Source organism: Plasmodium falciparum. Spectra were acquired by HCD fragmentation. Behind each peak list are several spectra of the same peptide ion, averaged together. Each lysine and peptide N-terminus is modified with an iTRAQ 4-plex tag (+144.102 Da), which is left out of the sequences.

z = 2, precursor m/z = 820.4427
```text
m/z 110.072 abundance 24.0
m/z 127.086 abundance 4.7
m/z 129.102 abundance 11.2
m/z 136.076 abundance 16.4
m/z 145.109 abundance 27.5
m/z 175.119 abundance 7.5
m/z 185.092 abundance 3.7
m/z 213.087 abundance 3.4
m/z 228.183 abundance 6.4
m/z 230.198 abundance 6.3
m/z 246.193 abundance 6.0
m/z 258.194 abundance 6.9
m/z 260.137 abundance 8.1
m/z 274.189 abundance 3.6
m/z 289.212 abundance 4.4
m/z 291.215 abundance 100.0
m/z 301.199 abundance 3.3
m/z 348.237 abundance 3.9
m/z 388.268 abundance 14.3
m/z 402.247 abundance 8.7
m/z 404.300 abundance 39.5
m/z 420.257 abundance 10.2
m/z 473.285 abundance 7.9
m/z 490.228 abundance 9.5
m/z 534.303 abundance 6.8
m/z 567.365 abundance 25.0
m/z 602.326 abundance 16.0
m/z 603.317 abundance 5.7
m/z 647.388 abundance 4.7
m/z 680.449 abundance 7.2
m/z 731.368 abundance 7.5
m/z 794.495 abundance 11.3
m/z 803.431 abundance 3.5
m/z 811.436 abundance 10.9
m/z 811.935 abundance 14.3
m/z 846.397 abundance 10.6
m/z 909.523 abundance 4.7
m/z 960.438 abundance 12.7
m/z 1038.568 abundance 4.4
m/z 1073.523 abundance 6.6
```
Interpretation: LTNEEDNLYIK, 0.99
Modified residues: only the fixed ones
Marked peaks:
* 136.076 = Imm-Y
* 145.109 = cleaved tag
* 230.198 = a1
* 258.194 = b1
* 274.189 = y1-NH3
* 291.215 = y1
* 404.300 = y2
* 473.285 = b3
* 567.365 = y3
* 602.326 = b4
* 680.449 = y4
* 731.368 = b5
* 794.495 = y5
* 811.436 = prec-H2O 2+
* 811.935 = prec-NH3 2+
* 846.397 = b6
* 909.523 = y6
* 960.438 = b7
* 1038.568 = y7
* 1073.523 = b8